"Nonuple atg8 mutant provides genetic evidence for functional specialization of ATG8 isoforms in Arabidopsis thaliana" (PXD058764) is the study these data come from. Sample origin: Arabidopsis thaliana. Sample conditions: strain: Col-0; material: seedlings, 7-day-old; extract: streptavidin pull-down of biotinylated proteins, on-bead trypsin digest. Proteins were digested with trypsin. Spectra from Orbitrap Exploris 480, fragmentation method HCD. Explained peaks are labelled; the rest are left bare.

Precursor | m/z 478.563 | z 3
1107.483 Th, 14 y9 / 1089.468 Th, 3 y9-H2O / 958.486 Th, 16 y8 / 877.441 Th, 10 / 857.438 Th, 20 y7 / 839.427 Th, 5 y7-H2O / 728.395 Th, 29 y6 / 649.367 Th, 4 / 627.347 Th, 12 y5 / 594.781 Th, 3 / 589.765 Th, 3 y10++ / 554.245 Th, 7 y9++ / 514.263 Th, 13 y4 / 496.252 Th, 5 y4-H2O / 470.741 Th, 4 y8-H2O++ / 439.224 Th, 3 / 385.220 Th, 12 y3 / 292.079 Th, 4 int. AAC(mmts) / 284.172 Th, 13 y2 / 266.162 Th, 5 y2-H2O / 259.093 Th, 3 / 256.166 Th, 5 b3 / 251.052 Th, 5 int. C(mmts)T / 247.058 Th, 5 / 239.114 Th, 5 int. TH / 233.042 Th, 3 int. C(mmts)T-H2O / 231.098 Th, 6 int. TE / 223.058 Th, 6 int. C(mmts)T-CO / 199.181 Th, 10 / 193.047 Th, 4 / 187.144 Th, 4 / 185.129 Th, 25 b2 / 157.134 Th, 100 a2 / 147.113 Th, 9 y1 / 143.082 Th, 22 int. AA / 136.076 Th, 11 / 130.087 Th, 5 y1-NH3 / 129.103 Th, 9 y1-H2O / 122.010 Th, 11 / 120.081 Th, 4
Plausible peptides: {"AIAAC(mmts)TETIETHK": "confident"}
Molecular formula: C59H100N16O21S2
Monoisotopic mass: 1432.6690 Da
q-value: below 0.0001